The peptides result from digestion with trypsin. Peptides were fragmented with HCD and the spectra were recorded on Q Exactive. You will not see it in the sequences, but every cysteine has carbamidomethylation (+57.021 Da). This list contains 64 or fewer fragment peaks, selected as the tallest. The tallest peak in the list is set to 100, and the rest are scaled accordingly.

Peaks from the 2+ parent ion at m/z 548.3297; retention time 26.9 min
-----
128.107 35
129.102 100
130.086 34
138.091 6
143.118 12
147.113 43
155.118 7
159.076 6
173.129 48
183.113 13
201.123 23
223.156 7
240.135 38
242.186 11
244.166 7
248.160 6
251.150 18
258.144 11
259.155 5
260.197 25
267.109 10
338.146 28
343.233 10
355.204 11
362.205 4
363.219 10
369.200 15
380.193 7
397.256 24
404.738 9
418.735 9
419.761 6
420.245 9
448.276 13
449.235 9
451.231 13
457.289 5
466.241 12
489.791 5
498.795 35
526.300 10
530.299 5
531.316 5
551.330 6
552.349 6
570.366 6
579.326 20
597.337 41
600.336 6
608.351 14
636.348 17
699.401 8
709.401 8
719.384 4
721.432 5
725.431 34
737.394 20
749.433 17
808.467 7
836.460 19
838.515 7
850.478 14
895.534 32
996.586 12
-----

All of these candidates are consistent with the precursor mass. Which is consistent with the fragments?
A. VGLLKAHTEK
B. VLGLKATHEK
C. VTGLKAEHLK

(C)

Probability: 99%
Fragment assignments:
y1-H2O+	129.102
y1-NH3+	130.086
y1+	147.113
int(TG)	159.076
a2+	173.129
b2-H2O+	183.113
b2+	201.123
int(HL-CO)	223.156
b3-H2O+	240.135
y2-H2O+	242.186
int(HL)	251.150
b3+	258.144
y2+	260.197
int(EH)	267.109
int(AEH)	338.146
y6++	363.219
int(EHL)	380.193
y3+	397.256
b8++	418.735
y7++	419.761
y8++	448.276
int(AEHL)	451.231
int(KAEH)	466.241
y9-H2O++	489.791
y9++	498.795
y4+	526.300
b6-H2O+	552.349
b6+	570.366
y5-H2O+	579.326
y5+	597.337
b7+	699.401
y6+	725.431
a8+	808.467
b8+	836.460
y7+	838.515
y8+	895.534
y9+	996.586